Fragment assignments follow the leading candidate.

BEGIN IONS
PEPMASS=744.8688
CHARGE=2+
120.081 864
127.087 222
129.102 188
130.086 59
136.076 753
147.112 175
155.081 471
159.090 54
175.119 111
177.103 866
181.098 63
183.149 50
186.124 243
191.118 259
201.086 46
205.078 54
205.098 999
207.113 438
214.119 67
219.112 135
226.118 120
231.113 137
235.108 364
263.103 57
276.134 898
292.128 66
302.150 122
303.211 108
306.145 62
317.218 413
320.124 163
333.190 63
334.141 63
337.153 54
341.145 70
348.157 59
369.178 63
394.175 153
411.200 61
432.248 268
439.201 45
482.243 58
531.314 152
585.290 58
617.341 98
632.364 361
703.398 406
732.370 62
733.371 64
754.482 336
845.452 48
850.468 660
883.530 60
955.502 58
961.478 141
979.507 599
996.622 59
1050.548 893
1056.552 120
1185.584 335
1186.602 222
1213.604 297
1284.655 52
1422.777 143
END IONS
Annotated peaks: 147.11 (y1), 317.22 (y3), 432.25 (y4), 531.31 (y5), 632.36 (y6), 703.40 (y7), 850.47 (y8), 979.51 (y9), 1050.55 (y10), 1213.60 (y11), 1284.66 (y12), 205.10 (b2), 276.13 (b3), 439.20 (b4), 129.10 (y1-18), 130.09 (y1-17), 177.10 (a2), 411.20 (a4), 191.12 (int FA-28), 201.09 (int AE), 207.11 (int AY-28), 219.11 (int FA), 235.11 (int AY), 306.15 (int AYA), 348.16 (int AEF), 120.08 (imm(F)), 136.08 (imm(Y))
Possible identities: {"GFAYAEFATVDGLK": "99%"}
Monoisotopic mass: 1487.7296 Da | Error: -4.4 ppm | Matched intensity: 70% | Bonds covered: 11 of 13 | Measured neutral mass: 1487.723 Da

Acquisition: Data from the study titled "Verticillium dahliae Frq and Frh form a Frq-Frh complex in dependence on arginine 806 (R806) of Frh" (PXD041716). Origin (species): Verticillium dahliae JR2. Recorded for this sample: strain: JR2; material: mycelium; medium: simulated xylem medium; time: 2 days; extract: GFP pull-down eluate. Enzyme used for proteolysis: trypsin. Spectra from Q Exactive HF. The peak lists were processed by MaxQuant, which moves fragments of known charge to their 1+ m/z.